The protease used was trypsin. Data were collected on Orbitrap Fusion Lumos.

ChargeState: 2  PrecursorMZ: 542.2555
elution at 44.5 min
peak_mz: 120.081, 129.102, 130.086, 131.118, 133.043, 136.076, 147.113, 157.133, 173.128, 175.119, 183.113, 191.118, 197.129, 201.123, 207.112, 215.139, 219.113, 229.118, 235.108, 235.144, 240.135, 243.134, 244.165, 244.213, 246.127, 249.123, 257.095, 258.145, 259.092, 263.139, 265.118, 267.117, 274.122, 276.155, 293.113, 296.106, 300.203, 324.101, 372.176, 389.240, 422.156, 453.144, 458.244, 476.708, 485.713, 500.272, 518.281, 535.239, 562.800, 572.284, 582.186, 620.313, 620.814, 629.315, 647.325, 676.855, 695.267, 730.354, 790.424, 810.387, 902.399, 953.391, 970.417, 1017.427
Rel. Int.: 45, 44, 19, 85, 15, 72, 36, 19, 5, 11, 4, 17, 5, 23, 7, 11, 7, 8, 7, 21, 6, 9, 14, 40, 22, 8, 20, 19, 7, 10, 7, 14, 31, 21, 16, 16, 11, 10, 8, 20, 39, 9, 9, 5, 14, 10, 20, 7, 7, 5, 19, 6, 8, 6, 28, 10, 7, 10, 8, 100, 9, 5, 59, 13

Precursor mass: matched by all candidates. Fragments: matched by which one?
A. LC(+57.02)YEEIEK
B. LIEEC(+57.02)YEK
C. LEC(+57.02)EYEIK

A, i.e. LC(+57.02)YEEIEK.

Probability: 0.99
Interpreted peaks:
y6: 810.39
imm Y: 136.08
y7: 970.42
y1-H2O: 129.10
internal YEE: 422.16
y1: 147.11
b2: 274.12
y5: 647.33
a2: 246.13
y2: 276.16
y4: 518.28
y3: 389.24
y1-NH3: 130.09
internal C(+57.02)YEE: 582.19
y2-H2O: 258.15
internal C(+57.02)Y-CO: 296.11
internal YE: 293.11
imm C(cam): 133.04
y7 2+: 485.71
internal EI-CO: 215.14
internal C(+57.02)Y: 324.10
y4-H2O: 500.27
internal EI: 243.13
internal C(+57.02)YE: 453.14
internal EEI: 372.18
internal EE: 259.09
internal YE-CO: 265.12
internal YEEI: 535.24
b5: 695.27
y5-H2O: 629.32
y7-H2O 2+: 476.71
y7-NH3: 953.39